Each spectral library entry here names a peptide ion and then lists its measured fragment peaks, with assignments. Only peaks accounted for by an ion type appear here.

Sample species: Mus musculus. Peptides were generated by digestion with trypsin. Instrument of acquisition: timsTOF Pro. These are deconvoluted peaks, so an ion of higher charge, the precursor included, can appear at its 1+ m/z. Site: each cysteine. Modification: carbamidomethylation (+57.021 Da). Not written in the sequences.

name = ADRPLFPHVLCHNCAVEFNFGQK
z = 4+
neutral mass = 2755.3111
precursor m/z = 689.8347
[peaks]
467.75/6 (b8(2+)), 468.25/7 (b8(2+) M+1), 517.28/5 (b9(2+)), 553.31/11 (b5), 573.82/6 (b10(2+)), 593.30/5 (y5),
672.38/7 (a6), 700.38/36 (b6), 722.37/8 (b12(2+)), 740.37/16 (y6), 869.41/28 (y7), 968.48/10 (y8),
1039.52/6 (y9), 1306.68/5 (b11), 1450.64/5 (y12), 1557.77/19 (b13), 1689.80/26 (a14), 1717.80/37 (b14),
1723.76/15 (y14), 1760.84/7 (a15), 1788.84/34 (b15), 1887.91/19 (b16), 2016.95/9 (b17), 2756.31/100 (prec)
$$$$
Match confidence: very strong, 99%

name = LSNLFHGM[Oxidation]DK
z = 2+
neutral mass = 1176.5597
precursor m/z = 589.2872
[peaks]
262.14/7 (y2), 315.17/18 (b3), 402.20/12 (y4-CH4SO), 462.23/6 (internal SNLF), 466.20/30 (y4), 539.26/17 (y5-CH4SO),
603.25/71 (y5), 684.38/9 (a6), 686.33/50 (y6-CH4SO), 712.37/12 (b6), 750.32/84 (y6), 799.41/21 (y7-CH4SO),
863.40/36 (y7), 913.45/6 (y8-CH4SO), 977.45/42 (y8), 1000.48/45 (y9-CH4SO), 1046.47/14 (y9-H2O), 1064.48/74 (y9),
1177.56/100 (prec)
$$$$
Match confidence: very strong, 99%

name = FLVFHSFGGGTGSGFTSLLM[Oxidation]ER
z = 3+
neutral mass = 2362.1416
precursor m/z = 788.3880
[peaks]
451.20/19 (y3), 564.28/74 (y4), 648.81/8 (y12-H2O(2+)), 677.36/33 (y5), 700.40/8 (y6-CH4SO), 731.39/8 (b6),
764.40/91 (y6), 782.38/26 (prec-H2O(3+)), 801.45/9 (y7-CH4SO), 865.44/100 (y7), 1012.51/18 (y8), 1049.51/7 (b10),
1069.53/21 (y9), 1156.56/9 (y10), 1189.58/14 (b12-H2O), 1195.57/7 (y11-H2O), 1213.58/14 (y11), 1276.61/12 (b13-H2O),
1294.61/11 (b13), 1333.63/25 (b14-H2O), 1351.64/23 (b14), 1470.72/22 (a15), 1498.71/16 (b15), 1581.74/21 (b16-H2O),
1599.75/28 (b16), 1668.78/14 (b17-H2O), 1781.84/10 (b18-H2O), 2003.93/7 (y19), 2102.99/15 (y20)
$$$$
Match confidence: very strong, 99%

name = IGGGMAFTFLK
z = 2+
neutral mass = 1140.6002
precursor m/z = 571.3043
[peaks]
396.19/8 (internal FTF), 407.26/11 (y3), 508.31/22 (y4), 655.38/37 (y5), 726.42/46 (y6), 971.50/38 (y9),
1010.52/5 (y10-H2O), 1028.52/100 (y10)
$$$$
Match confidence: very strong, 99%